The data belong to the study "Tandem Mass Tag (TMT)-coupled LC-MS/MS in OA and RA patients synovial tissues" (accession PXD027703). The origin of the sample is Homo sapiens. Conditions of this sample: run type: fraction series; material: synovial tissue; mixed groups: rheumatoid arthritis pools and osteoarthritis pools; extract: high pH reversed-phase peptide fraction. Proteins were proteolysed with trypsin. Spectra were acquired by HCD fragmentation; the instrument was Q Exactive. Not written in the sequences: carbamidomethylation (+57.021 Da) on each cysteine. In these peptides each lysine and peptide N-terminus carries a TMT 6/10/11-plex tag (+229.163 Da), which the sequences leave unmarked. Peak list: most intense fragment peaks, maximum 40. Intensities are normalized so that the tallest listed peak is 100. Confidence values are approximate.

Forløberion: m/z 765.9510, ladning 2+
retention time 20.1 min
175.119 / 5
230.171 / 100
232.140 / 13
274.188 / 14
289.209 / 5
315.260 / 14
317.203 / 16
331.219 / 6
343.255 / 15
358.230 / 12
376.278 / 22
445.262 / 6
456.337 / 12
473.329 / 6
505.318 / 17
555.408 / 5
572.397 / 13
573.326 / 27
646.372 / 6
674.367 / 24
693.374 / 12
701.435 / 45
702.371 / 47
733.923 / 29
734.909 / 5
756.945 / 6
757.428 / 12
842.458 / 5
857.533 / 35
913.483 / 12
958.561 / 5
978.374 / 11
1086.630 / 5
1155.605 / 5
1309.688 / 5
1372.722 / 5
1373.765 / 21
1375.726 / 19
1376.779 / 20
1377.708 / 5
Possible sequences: {"SQGATPAAIEK": 0.99}
Modified residues: only the fixed ones
Calculated mass: 1529.8819 Da
Precursor error: +3.6 ppm
Bond coverage: 8 of 10
Protein: Collagen alpha-1(VI) chain (COL6A1, P12109)
Residues: 947-957
Species: Homo sapiens
Termini: one end was not made by the enzyme
Order not shown by the fragments: G3-A4, P6-A7
Ions assigned:
175.119 / 5 (none)
230.171 / 100 (whole tag)
232.140 / 13 (none)
274.188 / 14 (none)
289.209 / 5 (a1+)
315.260 / 14 (none)
317.203 / 16 (b1+)
331.219 / 6 (none)
343.255 / 15 (none)
358.230 / 12 (none)
376.278 / 22 (y1+)
445.262 / 6 (b2+)
456.337 / 12 (none)
473.329 / 6 (none)
505.318 / 17 (y2+)
555.408 / 5 (none)
572.397 / 13 (none)
573.326 / 27 (b4+)
646.372 / 6 (a5+)
674.367 / 24 (b5+)
693.374 / 12 (none)
701.435 / 45 (none)
702.371 / 47 (none)
733.923 / 29 (none)
734.909 / 5 (none)
756.945 / 6 (prec-H2O++)
757.428 / 12 (prec-NH3++)
842.458 / 5 (b7+)
857.533 / 35 (y6+)
913.483 / 12 (b8+)
958.561 / 5 (y7+)
978.374 / 11 (none)
1086.630 / 5 (y9+)
1155.605 / 5 (b10+)
1309.688 / 5 (none)
1372.722 / 5 (none)
1373.765 / 21 (none)
1375.726 / 19 (none)
1376.779 / 20 (none)
1377.708 / 5 (none)